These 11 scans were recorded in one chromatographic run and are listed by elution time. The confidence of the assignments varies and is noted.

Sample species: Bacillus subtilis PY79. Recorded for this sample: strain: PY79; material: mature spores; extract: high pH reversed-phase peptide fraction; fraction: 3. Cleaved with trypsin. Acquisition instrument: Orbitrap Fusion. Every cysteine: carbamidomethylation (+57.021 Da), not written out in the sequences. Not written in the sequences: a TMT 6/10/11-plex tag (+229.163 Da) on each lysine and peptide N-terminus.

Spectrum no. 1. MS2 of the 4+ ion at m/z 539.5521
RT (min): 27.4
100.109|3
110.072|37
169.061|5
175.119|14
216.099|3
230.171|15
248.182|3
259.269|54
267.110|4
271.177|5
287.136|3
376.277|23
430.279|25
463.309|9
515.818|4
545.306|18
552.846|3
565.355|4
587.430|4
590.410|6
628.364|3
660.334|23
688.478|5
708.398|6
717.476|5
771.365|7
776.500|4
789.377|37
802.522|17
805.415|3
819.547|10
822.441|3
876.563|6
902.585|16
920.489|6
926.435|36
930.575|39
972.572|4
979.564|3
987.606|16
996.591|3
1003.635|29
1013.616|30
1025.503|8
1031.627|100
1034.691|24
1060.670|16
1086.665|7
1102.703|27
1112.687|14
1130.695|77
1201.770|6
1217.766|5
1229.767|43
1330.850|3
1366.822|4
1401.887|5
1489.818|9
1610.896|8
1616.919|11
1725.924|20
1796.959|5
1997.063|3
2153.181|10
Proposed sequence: KTNQTVVHEDN(+0.98)AAIR
ID confidence: 99%
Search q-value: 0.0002
Order not fixed by the main ion series: A13-I14
Fragment assignments:
100.109|3 (?)
110.072|37 (immonium H)
169.061|5 (?)
175.119|14 (y1)
216.099|3 (int TN)
230.171|15 (whole tag)
248.182|3 (?)
259.269|54 (?)
267.110|4 (int HE)
271.177|5 (y2-NH3)
287.136|3 (?)
376.277|23 (?)
430.279|25 (y4)
463.309|9 (?)
515.818|4 (?)
545.306|18 (y5)
552.846|3 (?)
565.355|4 (?)
587.430|4 (b1)
590.410|6 (?)
628.364|3 (?)
660.334|23 (y6)
688.478|5 (b2)
708.398|6 (?)
717.476|5 (?)
771.365|7 (y7-H2O)
776.500|4 (?)
789.377|37 (y7)
802.522|17 (b3)
805.415|3 (?)
819.547|10 (?)
822.441|3 (?)
876.563|6 (?)
902.585|16 (a4)
920.489|6 (?)
926.435|36 (y8)
930.575|39 (b4)
972.572|4 (?)
979.564|3 (?)
987.606|16 (?)
996.591|3 (?)
1003.635|29 (a5)
1013.616|30 (b5-H2O)
1025.503|8 (y9)
1031.627|100 (b5)
1034.691|24 (?)
1060.670|16 (?)
1086.665|7 (?)
1102.703|27 (a6)
1112.687|14 (b6-H2O)
1130.695|77 (b6)
1201.770|6 (a7)
1217.766|5 (?)
1229.767|43 (b7)
1330.850|3 (?)
1366.822|4 (b8)
1401.887|5 (?)
1489.818|9 (?)
1610.896|8 (b10)
1616.919|11 (?)
1725.924|20 (b11)
1796.959|5 (b12)
1997.063|3 (?)
2153.181|10 (?)

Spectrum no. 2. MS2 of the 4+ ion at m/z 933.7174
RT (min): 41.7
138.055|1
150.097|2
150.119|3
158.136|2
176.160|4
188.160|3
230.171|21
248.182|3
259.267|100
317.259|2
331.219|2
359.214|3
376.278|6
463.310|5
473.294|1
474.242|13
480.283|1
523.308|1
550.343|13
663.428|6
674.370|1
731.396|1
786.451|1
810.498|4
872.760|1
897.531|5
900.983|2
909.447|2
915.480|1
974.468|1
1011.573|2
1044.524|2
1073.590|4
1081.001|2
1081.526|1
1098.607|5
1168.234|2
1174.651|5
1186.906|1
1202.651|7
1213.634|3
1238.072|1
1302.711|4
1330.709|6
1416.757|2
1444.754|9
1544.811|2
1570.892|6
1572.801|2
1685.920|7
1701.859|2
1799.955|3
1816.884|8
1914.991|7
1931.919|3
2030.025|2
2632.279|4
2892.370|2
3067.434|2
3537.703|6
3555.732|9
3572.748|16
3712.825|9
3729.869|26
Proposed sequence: EDQKNEQNQEDNN(+0.98)DKDSNSFISSK isolated at M+1
ID confidence: 90%
Order not fixed by the main ion series: Q3-K4, N5-E6
Fragment assignments:
138.055|1 (?)
150.097|2 (?)
150.119|3 (?)
158.136|2 (?)
176.160|4 (?)
188.160|3 (?)
230.171|21 (whole tag)
248.182|3 (?)
259.267|100 (?)
317.259|2 (?)
331.219|2 (a1)
359.214|3 (b1)
376.278|6 (y1)
463.310|5 (y2)
473.294|1 (?)
474.242|13 (b2)
480.283|1 (b4++)
523.308|1 (?)
550.343|13 (y3)
663.428|6 (y4)
674.370|1 (int KDSN)
731.396|1 (?)
786.451|1 (?)
810.498|4 (y5)
872.760|1 (?)
897.531|5 (y6)
900.983|2 (y12++)
909.447|2 (?)
915.480|1 (?)
974.468|1 (b19+++)
1011.573|2 (y7)
1044.524|2 (?)
1073.590|4 (?)
1081.001|2 (b14++)
1081.526|1 (?)
1098.607|5 (y8)
1168.234|2 (?)
1174.651|5 (a6)
1186.906|1 (?)
1202.651|7 (b6)
1213.634|3 (y9)
1238.072|1 (?)
1302.711|4 (a7)
1330.709|6 (b7)
1416.757|2 (a8)
1444.754|9 (b8)
1544.811|2 (a9)
1570.892|6 (y10)
1572.801|2 (b9)
1685.920|7 (y11)
1701.859|2 (b10)
1799.955|3 (?)
1816.884|8 (b11)
1914.991|7 (y13)
1931.919|3 (?)
2030.025|2 (y14)
2632.279|4 (?)
2892.370|2 (?)
3067.434|2 (?)
3537.703|6 (?)
3555.732|9 (?)
3572.748|16 (?)
3712.825|9 (?)
3729.869|26 (?)

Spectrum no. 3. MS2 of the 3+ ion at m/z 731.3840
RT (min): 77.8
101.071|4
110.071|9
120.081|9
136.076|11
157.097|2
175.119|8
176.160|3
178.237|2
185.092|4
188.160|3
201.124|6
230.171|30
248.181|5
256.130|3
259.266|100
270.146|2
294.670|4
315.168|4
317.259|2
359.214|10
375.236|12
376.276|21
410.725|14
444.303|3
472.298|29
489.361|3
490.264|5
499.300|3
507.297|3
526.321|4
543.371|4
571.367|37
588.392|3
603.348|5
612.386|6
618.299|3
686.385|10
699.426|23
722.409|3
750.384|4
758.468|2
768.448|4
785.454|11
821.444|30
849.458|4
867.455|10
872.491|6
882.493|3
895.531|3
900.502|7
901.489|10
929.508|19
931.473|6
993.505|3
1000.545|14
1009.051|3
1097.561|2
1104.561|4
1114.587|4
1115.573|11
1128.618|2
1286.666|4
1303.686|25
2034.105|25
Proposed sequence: ELVQSNLN(+0.98)AGSVM(+15.99)LDSLR
ID confidence: 98%
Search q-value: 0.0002
Order not fixed by the main ion series: S5-N6, L7-N8, G10-S11, S16-L17
Fragment assignments:
101.071|4 (immonium Q)
110.071|9 (?)
120.081|9 (?)
136.076|11 (?)
157.097|2 (?)
175.119|8 (y1)
176.160|3 (?)
178.237|2 (?)
185.092|4 (?)
188.160|3 (?)
201.124|6 (?)
230.171|30 (whole tag)
248.181|5 (?)
256.130|3 (?)
259.266|100 (?)
270.146|2 (?)
294.670|4 (?)
315.168|4 (int VQS)
317.259|2 (?)
359.214|10 (b1)
375.236|12 (y3)
376.276|21 (?)
410.725|14 (?)
444.303|3 (a2)
472.298|29 (b2)
489.361|3 (?)
490.264|5 (y4)
499.300|3 (?)
507.297|3 (?)
526.321|4 (?)
543.371|4 (a3)
571.367|37 (b3)
588.392|3 (?)
603.348|5 (y5)
612.386|6 (?)
618.299|3 (?)
686.385|10 (y6-CH4SO)
699.426|23 (b4)
722.409|3 (?)
750.384|4 (y6)
758.468|2 (?)
768.448|4 (b5-H2O)
785.454|11 (y7-CH4SO)
821.444|30 (?)
849.458|4 (y7)
867.455|10 (?)
872.491|6 (y8-CH4SO)
882.493|3 (b6-H2O)
895.531|3 (?)
900.502|7 (b6)
901.489|10 (?)
929.508|19 (y9-CH4SO)
931.473|6 (?)
993.505|3 (y9)
1000.545|14 (y10-CH4SO)
1009.051|3 (?)
1097.561|2 (?)
1104.561|4 (?)
1114.587|4 (?)
1115.573|11 (y11-CH4SO)
1128.618|2 (b8)
1286.666|4 (?)
1303.686|25 (?)
2034.105|25 (?)

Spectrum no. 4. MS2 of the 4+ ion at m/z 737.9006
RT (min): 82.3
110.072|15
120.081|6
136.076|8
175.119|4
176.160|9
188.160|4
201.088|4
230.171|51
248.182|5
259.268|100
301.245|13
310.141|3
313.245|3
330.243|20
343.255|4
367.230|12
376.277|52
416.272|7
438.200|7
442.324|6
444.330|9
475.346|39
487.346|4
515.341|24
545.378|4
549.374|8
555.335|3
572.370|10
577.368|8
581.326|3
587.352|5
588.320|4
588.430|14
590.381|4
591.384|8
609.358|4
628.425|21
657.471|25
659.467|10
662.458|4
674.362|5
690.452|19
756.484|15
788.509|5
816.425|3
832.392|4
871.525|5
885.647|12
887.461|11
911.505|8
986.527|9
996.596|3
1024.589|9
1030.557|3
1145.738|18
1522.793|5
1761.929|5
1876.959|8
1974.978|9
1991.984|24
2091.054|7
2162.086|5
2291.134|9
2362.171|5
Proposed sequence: VSVLQNCEEDKN(+0.98)DVAEALVK
ID confidence: 45%
Other contenders: VSVLQN(+0.98)CEEDKNDVAEALVK - 35%; VSVLQNCEEDKNDVAEALVK isolated at M+1 - 5%
The 1 Da shift has two readings: isotope or deamidation.
Fragment assignments, taking the likeliest candidate:
110.072|15 (?)
120.081|6 (?)
136.076|8 (?)
175.119|4 (?)
176.160|9 (?)
188.160|4 (?)
201.088|4 (?)
230.171|51 (whole tag)
248.182|5 (?)
259.268|100 (?)
301.245|13 (a1)
310.141|3 (?)
313.245|3 (?)
330.243|20 (?)
343.255|4 (?)
367.230|12 (?)
376.277|52 (y1)
416.272|7 (b2)
438.200|7 (?)
442.324|6 (?)
444.330|9 (?)
475.346|39 (y2)
487.346|4 (a3)
515.341|24 (b3)
545.378|4 (?)
549.374|8 (?)
555.335|3 (?)
572.370|10 (?)
577.368|8 (?)
581.326|3 (?)
587.352|5 (?)
588.320|4 (int DKN(+0.98))
588.430|14 (y3)
590.381|4 (?)
591.384|8 (?)
609.358|4 (?)
628.425|21 (b4)
657.471|25 (?)
659.467|10 (y4)
662.458|4 (?)
674.362|5 (?)
690.452|19 (?)
756.484|15 (b5)
788.509|5 (y5)
816.425|3 (?)
832.392|4 (?)
871.525|5 (?)
885.647|12 (?)
887.461|11 (?)
911.505|8 (?)
986.527|9 (?)
996.596|3 (?)
1024.589|9 (?)
1030.557|3 (b7)
1145.738|18 (?)
1522.793|5 (?)
1761.929|5 (?)
1876.959|8 (?)
1974.978|9 (?)
1991.984|24 (?)
2091.054|7 (?)
2162.086|5 (?)
2291.134|9 (?)
2362.171|5 (?)

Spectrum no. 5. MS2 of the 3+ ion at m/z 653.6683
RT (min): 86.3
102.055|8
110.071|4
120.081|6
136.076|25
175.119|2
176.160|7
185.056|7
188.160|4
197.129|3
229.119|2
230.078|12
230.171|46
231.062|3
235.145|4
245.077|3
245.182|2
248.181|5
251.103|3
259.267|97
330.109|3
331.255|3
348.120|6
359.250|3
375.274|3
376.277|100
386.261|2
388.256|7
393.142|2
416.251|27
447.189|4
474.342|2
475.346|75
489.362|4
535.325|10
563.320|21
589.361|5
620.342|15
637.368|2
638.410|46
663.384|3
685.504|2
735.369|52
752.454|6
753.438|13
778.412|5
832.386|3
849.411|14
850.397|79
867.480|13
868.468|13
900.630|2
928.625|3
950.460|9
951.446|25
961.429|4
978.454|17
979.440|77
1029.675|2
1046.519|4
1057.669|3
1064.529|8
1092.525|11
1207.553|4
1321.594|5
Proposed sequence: WFGDN(+0.98)ELNN(+0.98)YVK
ID confidence: 45%
Other contenders: WFGDN(+0.98)ELN(+0.98)NYVK - 45%
Too few site-determining ions to place the modification firmly.
Fragment assignments, taking the likeliest candidate:
102.055|8 (immonium E)
110.071|4 (?)
120.081|6 (immonium F)
136.076|25 (immonium Y)
175.119|2 (?)
176.160|7 (?)
185.056|7 (?)
188.160|4 (?)
197.129|3 (?)
229.119|2 (?)
230.078|12 (int NN(+0.98))
230.171|46 (whole tag)
231.062|3 (int DN(+0.98))
235.145|4 (?)
245.077|3 (int N(+0.98)E)
245.182|2 (?)
248.181|5 (?)
251.103|3 (?)
259.267|97 (?)
330.109|3 (?)
331.255|3 (?)
348.120|6 (?)
359.250|3 (y1-NH3)
375.274|3 (?)
376.277|100 (y1)
386.261|2 (?)
388.256|7 (a1)
393.142|2 (int NN(+0.98)Y)
416.251|27 (b1)
447.189|4 (?)
474.342|2 (?)
475.346|75 (y2)
489.362|4 (?)
535.325|10 (a2)
563.320|21 (b2)
589.361|5 (?)
620.342|15 (b3)
637.368|2 (?)
638.410|46 (y3)
663.384|3 (?)
685.504|2 (?)
735.369|52 (b4)
752.454|6 (?)
753.438|13 (y4)
778.412|5 (?)
832.386|3 (b5-H2O)
849.411|14 (?)
850.397|79 (b5)
867.480|13 (y5)
868.468|13 (?)
900.630|2 (?)
928.625|3 (?)
950.460|9 (?)
951.446|25 (a6)
961.429|4 (b6-H2O)
978.454|17 (?)
979.440|77 (b6)
1029.675|2 (?)
1046.519|4 (?)
1057.669|3 (?)
1064.529|8 (a7)
1092.525|11 (b7)
1207.553|4 (?)
1321.594|5 (b9)

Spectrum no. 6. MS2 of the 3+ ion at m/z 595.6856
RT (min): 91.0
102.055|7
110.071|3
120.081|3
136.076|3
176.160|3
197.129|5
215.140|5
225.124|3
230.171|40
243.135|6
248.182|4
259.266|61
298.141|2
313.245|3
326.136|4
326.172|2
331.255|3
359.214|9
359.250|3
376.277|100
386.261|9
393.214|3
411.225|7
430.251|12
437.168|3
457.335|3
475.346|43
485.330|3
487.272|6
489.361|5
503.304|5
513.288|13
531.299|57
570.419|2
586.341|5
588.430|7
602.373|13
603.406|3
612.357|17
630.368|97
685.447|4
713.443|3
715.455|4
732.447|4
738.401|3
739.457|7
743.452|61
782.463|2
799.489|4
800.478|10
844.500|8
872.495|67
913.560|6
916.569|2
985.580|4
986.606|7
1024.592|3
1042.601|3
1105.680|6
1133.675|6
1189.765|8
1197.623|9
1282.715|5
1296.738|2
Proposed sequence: EATVLELN(-17.03)DLVK
ID confidence: 75%
Other contenders: something else - 25%
Fragment assignments:
102.055|7 (immonium E)
110.071|3 (?)
120.081|3 (?)
136.076|3 (?)
176.160|3 (?)
197.129|5 (?)
215.140|5 (int LE-CO)
225.124|3 (int LE-H2O)
230.171|40 (whole tag)
243.135|6 (int LE)
248.182|4 (?)
259.266|61 (?)
298.141|2 (?)
313.245|3 (?)
326.136|4 (int LN(-17.03)D)
326.172|2 (?)
331.255|3 (?)
359.214|9 (b1)
359.250|3 (y1-NH3)
376.277|100 (y1)
386.261|9 (?)
393.214|3 (?)
411.225|7 (?)
430.251|12 (b2)
437.168|3 (?)
457.335|3 (y2-H2O)
475.346|43 (y2)
485.330|3 (?)
487.272|6 (?)
489.361|5 (?)
503.304|5 (a3)
513.288|13 (b3-H2O)
531.299|57 (b3)
570.419|2 (y3-H2O)
586.341|5 (?)
588.430|7 (y3)
602.373|13 (a4)
603.406|3 (?)
612.357|17 (b4-H2O)
630.368|97 (b4)
685.447|4 (y4-H2O)
713.443|3 (?)
715.455|4 (a5)
732.447|4 (?)
738.401|3 (?)
739.457|7 (?)
743.452|61 (b5)
782.463|2 (y5-H2O)
799.489|4 (?)
800.478|10 (y5)
844.500|8 (a6)
872.495|67 (b6)
913.560|6 (y6)
916.569|2 (?)
985.580|4 (b7)
986.606|7 (?)
1024.592|3 (y7-H2O)
1042.601|3 (y7)
1105.680|6 (?)
1133.675|6 (?)
1189.765|8 (?)
1197.623|9 (b9)
1282.715|5 (?)
1296.738|2 (?)

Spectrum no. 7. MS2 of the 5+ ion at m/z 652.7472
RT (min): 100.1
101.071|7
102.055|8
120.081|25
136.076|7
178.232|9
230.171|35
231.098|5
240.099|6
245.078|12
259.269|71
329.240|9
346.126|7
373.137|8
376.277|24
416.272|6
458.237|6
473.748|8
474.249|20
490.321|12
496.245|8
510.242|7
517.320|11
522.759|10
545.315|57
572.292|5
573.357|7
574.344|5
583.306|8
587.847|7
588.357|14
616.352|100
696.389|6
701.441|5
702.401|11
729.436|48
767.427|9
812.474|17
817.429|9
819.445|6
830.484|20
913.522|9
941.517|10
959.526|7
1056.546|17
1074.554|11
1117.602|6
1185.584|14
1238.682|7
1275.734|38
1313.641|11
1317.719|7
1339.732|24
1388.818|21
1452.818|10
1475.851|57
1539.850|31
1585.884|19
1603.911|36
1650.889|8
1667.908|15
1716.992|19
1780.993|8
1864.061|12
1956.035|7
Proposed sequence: VSEALTEDEQFLQSLTKDEM(+15.99)NK isolated at M+1
ID confidence: 98%
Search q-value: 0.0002
Order not fixed by the main ion series: E9-F11, K17-M20
Fragment assignments:
101.071|7 (immonium Q)
102.055|8 (immonium E)
120.081|25 (immonium F)
136.076|7 (?)
178.232|9 (?)
230.171|35 (whole tag)
231.098|5 (int TE)
240.099|6 (?)
245.078|12 (int ED)
259.269|71 (?)
329.240|9 (b1)
346.126|7 (int TED)
373.137|8 (int DEQ)
376.277|24 (y1)
416.272|6 (b2)
458.237|6 (?)
473.748|8 (?)
474.249|20 (?)
490.321|12 (y2)
496.245|8 (?)
510.242|7 (?)
517.320|11 (a3)
522.759|10 (?)
545.315|57 (b3)
572.292|5 (?)
573.357|7 (y3-CH4SO)
574.344|5 (int TKD)
583.306|8 (?)
587.847|7 (?)
588.357|14 (a4)
616.352|100 (b4)
696.389|6 (?)
701.441|5 (a5)
702.401|11 (y4-CH4SO)
729.436|48 (b5)
767.427|9 (?)
812.474|17 (b6-H2O)
817.429|9 (y5-CH4SO)
819.445|6 (?)
830.484|20 (b6)
913.522|9 (?)
941.517|10 (b7-H2O)
959.526|7 (b7)
1056.546|17 (b8-H2O)
1074.554|11 (b8)
1117.602|6 (?)
1185.584|14 (b9-H2O)
1238.682|7 (y6)
1275.734|38 (y7-CH4SO)
1313.641|11 (b10-H2O)
1317.719|7 (?)
1339.732|24 (y7)
1388.818|21 (y8-CH4SO)
1452.818|10 (y8)
1475.851|57 (y9-CH4SO)
1539.850|31 (y9)
1585.884|19 (?)
1603.911|36 (y10-CH4SO)
1650.889|8 (y10-NH3)
1667.908|15 (y10)
1716.992|19 (y11-CH4SO)
1780.993|8 (y11)
1864.061|12 (y12-CH4SO)
1956.035|7 (?)

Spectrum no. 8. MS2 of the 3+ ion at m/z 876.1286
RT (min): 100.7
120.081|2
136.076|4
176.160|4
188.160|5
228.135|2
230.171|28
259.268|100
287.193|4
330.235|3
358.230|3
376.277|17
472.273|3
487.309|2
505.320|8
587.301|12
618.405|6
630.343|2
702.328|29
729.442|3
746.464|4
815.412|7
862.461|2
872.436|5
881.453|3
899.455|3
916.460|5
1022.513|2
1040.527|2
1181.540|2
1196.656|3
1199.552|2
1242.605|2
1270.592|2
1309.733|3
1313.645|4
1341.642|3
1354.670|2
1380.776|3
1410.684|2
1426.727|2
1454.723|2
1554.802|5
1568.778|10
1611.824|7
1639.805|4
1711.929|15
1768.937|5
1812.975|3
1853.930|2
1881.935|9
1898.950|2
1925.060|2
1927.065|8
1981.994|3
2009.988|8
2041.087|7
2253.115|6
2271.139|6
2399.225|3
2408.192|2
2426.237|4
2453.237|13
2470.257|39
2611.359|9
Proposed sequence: GANDDITPAYALNALEQIEK plus a sodium ion in place of a proton (+21.982 Da), site not determined
ID confidence: 90%
Fragment assignments:
120.081|2 (?)
136.076|4 (immonium Y)
176.160|4 (?)
188.160|5 (?)
228.135|2 (?)
230.171|28 (whole tag)
259.268|100 (?)
287.193|4 (b1)
330.235|3 (a2)
358.230|3 (b2)
376.277|17 (y1)
472.273|3 (b3)
487.309|2 (y2-H2O)
505.320|8 (y2)
587.301|12 (b4)
618.405|6 (y3)
630.343|2 (?)
702.328|29 (b5)
729.442|3 (y4-NH3)
746.464|4 (y4)
815.412|7 (b6)
862.461|2 (?)
872.436|5 (?)
881.453|3 (?)
899.455|3 (?)
916.460|5 (b7)
1022.513|2 (?)
1040.527|2 (?)
1181.540|2 (?)
1196.656|3 (?)
1199.552|2 (?)
1242.605|2 (?)
1270.592|2 (?)
1309.733|3 (?)
1313.645|4 (?)
1341.642|3 (?)
1354.670|2 (?)
1380.776|3 (?)
1410.684|2 (?)
1426.727|2 (?)
1454.723|2 (?)
1554.802|5 (?)
1568.778|10 (?)
1611.824|7 (?)
1639.805|4 (?)
1711.929|15 (?)
1768.937|5 (?)
1812.975|3 (?)
1853.930|2 (?)
1881.935|9 (?)
1898.950|2 (?)
1925.060|2 (y15)
1927.065|8 (?)
1981.994|3 (?)
2009.988|8 (?)
2041.087|7 (?)
2253.115|6 (?)
2271.139|6 (?)
2399.225|3 (?)
2408.192|2 (?)
2426.237|4 (?)
2453.237|13 (?)
2470.257|39 (?)
2611.359|9 (?)

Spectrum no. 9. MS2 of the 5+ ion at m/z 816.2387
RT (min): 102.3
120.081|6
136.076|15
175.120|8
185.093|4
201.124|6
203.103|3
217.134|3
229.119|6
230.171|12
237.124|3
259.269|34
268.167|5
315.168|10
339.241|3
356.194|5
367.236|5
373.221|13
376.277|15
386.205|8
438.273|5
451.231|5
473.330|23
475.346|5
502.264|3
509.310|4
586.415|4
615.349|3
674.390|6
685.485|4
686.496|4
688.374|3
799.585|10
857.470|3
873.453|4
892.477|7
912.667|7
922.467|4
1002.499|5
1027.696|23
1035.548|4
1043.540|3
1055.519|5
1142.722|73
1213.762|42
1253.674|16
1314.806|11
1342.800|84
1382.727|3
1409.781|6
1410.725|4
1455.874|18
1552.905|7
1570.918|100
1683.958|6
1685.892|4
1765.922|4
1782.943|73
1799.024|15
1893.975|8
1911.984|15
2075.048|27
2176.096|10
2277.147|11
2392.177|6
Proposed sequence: KVLLDDAELDLDTTYEPFERPLGEELLEPTR isolated at M+2
ID confidence: 99%
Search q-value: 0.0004
Order not fixed by the main ion series: K1-V2, F18-E19, P21-L22, G23-E24, E25-L26, P29-T30
Fragment assignments:
120.081|6 (immonium F)
136.076|15 (immonium Y)
175.120|8 (y1)
185.093|4 (int TT-H2O)
201.124|6 (int LD-CO)
203.103|3 (int TT)
217.134|3 (?)
229.119|6 (int LD)
230.171|12 (whole tag)
237.124|3 (?)
259.269|34 (?)
268.167|5 (int PLG)
315.168|10 (?)
339.241|3 (?)
356.194|5 (y3-NH3)
367.236|5 (?)
373.221|13 (y3)
376.277|15 (?)
386.205|8 (?)
438.273|5 (?)
451.231|5 (?)
473.330|23 (?)
475.346|5 (?)
502.264|3 (y4)
509.310|4 (?)
586.415|4 (?)
615.349|3 (y5)
674.390|6 (?)
685.485|4 (?)
686.496|4 (b2)
688.374|3 (?)
799.585|10 (b3)
857.470|3 (y7)
873.453|4 (?)
892.477|7 (?)
912.667|7 (b4)
922.467|4 (?)
1002.499|5 (?)
1027.696|23 (b5)
1035.548|4 (?)
1043.540|3 (y9)
1055.519|5 (?)
1142.722|73 (b6)
1213.762|42 (b7)
1253.674|16 (y11)
1314.806|11 (a8)
1342.800|84 (b8)
1382.727|3 (?)
1409.781|6 (y12)
1410.725|4 (?)
1455.874|18 (b9)
1552.905|7 (b10-H2O)
1570.918|100 (b10)
1683.958|6 (?)
1685.892|4 (y14)
1765.922|4 (y15-NH3)
1782.943|73 (y15)
1799.024|15 (b12)
1893.975|8 (y16-H2O)
1911.984|15 (y16)
2075.048|27 (y17)
2176.096|10 (y18)
2277.147|11 (y19)
2392.177|6 (y20)

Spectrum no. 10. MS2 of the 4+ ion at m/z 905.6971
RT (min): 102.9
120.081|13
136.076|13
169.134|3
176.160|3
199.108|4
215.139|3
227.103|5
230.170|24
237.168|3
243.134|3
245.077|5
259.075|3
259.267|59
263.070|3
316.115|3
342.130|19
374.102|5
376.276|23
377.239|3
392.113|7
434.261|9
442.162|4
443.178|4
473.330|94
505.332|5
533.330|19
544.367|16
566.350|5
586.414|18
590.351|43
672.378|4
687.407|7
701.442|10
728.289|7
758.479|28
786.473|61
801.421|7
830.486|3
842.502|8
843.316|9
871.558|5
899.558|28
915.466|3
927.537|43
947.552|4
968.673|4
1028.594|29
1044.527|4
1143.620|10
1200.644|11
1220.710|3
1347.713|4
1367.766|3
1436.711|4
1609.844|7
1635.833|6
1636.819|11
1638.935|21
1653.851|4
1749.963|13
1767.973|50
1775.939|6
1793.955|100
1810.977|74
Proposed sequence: FGVGPVIEN(+0.98)GFYYDVEM(+15.99)DEAITPEDLPK
ID confidence: 98%
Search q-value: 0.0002
Order not fixed by the main ion series: Y12-T22
Fragment assignments:
120.081|13 (immonium F)
136.076|13 (immonium Y)
169.134|3 (?)
176.160|3 (?)
199.108|4 (int TP)
215.139|3 (int IT)
227.103|5 (int PE)
230.170|24 (whole tag)
237.168|3 (y2++)
243.134|3 (int IE)
245.077|5 (int EN(+0.98))
259.075|3 (?)
259.267|59 (?)
263.070|3 (int M(+15.99)D)
316.115|3 (int DEA)
342.130|19 (int PED)
374.102|5 (int EM(+15.99)D-H2O)
376.276|23 (y1)
377.239|3 (b1)
392.113|7 (int EM(+15.99)D)
434.261|9 (b2)
442.162|4 (int YYD)
443.178|4 (int TPED)
473.330|94 (y2)
505.332|5 (a3)
533.330|19 (b3)
544.367|16 (?)
566.350|5 (?)
586.414|18 (y3)
590.351|43 (b4)
672.378|4 (?)
687.407|7 (b5)
701.442|10 (y4)
728.289|7 (?)
758.479|28 (a6)
786.473|61 (b6)
801.421|7 (?)
830.486|3 (y5)
842.502|8 (?)
843.316|9 (?)
871.558|5 (a7)
899.558|28 (b7)
915.466|3 (?)
927.537|43 (y6)
947.552|4 (?)
968.673|4 (?)
1028.594|29 (b8)
1044.527|4 (?)
1143.620|10 (b9)
1200.644|11 (b10)
1220.710|3 (?)
1347.713|4 (b11)
1367.766|3 (?)
1436.711|4 (?)
1609.844|7 (?)
1635.833|6 (?)
1636.819|11 (?)
1638.935|21 (?)
1653.851|4 (?)
1749.963|13 (?)
1767.973|50 (?)
1775.939|6 (?)
1793.955|100 (?)
1810.977|74 (?)

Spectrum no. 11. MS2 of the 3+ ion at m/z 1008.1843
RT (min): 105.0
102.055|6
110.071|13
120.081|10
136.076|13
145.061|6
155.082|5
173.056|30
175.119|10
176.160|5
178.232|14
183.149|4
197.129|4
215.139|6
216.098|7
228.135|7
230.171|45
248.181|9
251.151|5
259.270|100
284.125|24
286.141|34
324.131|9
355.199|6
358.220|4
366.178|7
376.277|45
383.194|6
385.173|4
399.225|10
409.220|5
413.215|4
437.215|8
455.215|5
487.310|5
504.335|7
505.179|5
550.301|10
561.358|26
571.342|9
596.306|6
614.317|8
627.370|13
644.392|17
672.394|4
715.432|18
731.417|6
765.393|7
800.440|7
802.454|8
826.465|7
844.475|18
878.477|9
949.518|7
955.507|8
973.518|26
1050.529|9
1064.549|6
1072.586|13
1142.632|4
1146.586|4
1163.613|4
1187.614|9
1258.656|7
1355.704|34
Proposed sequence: ETALSAFDAQDYPLEDLIGNVQVQR isolated at M+1
ID confidence: 80%
Other contenders: something else - 20%
Fragment assignments:
102.055|6 (immonium E)
110.071|13 (?)
120.081|10 (immonium F)
136.076|13 (immonium Y)
145.061|6 (?)
155.082|5 (?)
173.056|30 (?)
175.119|10 (y1)
176.160|5 (?)
178.232|14 (?)
183.149|4 (?)
197.129|4 (?)
215.139|6 (?)
216.098|7 (?)
228.135|7 (?)
230.171|45 (whole tag)
248.181|9 (?)
251.151|5 (?)
259.270|100 (?)
284.125|24 (?)
286.141|34 (?)
324.131|9 (?)
355.199|6 (?)
358.220|4 (?)
366.178|7 (?)
376.277|45 (?)
383.194|6 (?)
385.173|4 (?)
399.225|10 (?)
409.220|5 (?)
413.215|4 (?)
437.215|8 (?)
455.215|5 (?)
487.310|5 (?)
504.335|7 (?)
505.179|5 (?)
550.301|10 (?)
561.358|26 (?)
571.342|9 (?)
596.306|6 (?)
614.317|8 (?)
627.370|13 (?)
644.392|17 (?)
672.394|4 (?)
715.432|18 (?)
731.417|6 (b5)
765.393|7 (?)
800.440|7 (y7)
802.454|8 (b6)
826.465|7 (?)
844.475|18 (?)
878.477|9 (?)
949.518|7 (b7)
955.507|8 (?)
973.518|26 (?)
1050.529|9 (?)
1064.549|6 (b8)
1072.586|13 (?)
1142.632|4 (?)
1146.586|4 (?)
1163.613|4 (?)
1187.614|9 (?)
1258.656|7 (?)
1355.704|34 (?)